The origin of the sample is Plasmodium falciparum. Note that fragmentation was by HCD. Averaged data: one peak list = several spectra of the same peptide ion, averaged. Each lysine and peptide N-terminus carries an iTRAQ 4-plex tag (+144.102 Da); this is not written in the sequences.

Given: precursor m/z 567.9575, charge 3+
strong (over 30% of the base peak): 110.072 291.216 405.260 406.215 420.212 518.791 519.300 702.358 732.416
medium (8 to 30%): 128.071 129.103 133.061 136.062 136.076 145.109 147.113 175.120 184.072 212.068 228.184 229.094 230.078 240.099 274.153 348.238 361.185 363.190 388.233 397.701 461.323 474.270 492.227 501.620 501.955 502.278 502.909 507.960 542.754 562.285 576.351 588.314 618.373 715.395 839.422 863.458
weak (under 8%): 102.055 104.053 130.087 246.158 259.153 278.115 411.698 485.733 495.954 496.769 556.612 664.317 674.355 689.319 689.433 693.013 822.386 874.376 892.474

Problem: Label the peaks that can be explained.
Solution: 291.216 -> y1+, 405.260 -> y2+, 519.300 -> y3+, 618.373 -> y4+, 732.416 -> y5+, 863.458 -> y6+, 274.153 -> b1+, 361.185 -> b2+, 474.270 -> b3+, 588.314 -> b4+, 702.358 -> b5+, 839.422 -> b6+, 420.212 -> b6++, 485.733 -> b7++, 542.754 -> b8++, 388.233 -> y2-NH3+, 502.278 -> y3-NH3+, 715.395 -> y5-NH3+, 822.386 -> b6-NH3+, 411.698 -> b6-NH3++, 246.158 -> a1+, 674.355 -> a5+, 562.285 -> precursor-NH3+++, 229.094 -> int. NN, 102.055 -> imm E, 104.053 -> imm M, 110.072 -> imm H, 145.109 -> cleaved tag

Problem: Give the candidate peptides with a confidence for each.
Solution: ESINNHMNVNNK
Certainty: 0.99

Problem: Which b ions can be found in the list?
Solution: b1, b2, b3, b4, b5, b6, b7 and b8.

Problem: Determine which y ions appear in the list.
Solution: y1, y2, y3, y4, y5 and y6.